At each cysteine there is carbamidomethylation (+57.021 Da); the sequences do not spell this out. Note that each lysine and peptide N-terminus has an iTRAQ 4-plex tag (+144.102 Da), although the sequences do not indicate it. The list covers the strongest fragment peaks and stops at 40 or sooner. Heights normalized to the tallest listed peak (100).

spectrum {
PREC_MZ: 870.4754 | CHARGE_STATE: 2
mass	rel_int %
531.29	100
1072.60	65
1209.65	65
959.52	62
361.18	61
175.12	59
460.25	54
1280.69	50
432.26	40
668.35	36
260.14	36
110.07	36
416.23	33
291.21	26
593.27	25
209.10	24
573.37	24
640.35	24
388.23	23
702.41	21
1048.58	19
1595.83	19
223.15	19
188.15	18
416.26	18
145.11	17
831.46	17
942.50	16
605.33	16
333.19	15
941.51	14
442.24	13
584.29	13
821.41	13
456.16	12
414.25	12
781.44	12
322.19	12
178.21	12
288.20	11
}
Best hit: DTVAHIQEELATLR
Chance of being right: 0.99
Calculated monoisotopic mass: 1738.9335 Da
Intensity explained: 81%
Bonds covered: 11 of 13
Residues whose order the peaks leave open: L10-T12
Ion assignments: 175.12 y1+, 288.20 y2+, 573.37 y5+, 702.41 y6+, 831.46 y7+, 416.23 y7++, 959.52 y8+, 1072.60 y9+, 1209.65 y10+, 605.33 y10++, 1280.69 y11+, 260.14 b1+, 361.18 b2+, 460.25 b3+, 531.29 b4+, 668.35 b5+, 781.44 b6+, 584.29 b9++, 941.51 y8-H2O+, 942.50 y8-NH3+, 442.24 b3-H2O+, 333.19 a2+, 432.26 a3+, 640.35 a5+, 209.10 internal-AH, 322.19 internal-AHI, 110.07 immonium H, 145.11 intact tag

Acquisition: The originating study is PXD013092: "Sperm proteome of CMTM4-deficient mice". Source species: Mus musculus. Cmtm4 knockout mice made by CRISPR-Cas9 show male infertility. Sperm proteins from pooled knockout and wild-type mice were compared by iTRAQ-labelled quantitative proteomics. Digestion was done with trypsin. Analysis was carried out on Q Exactive.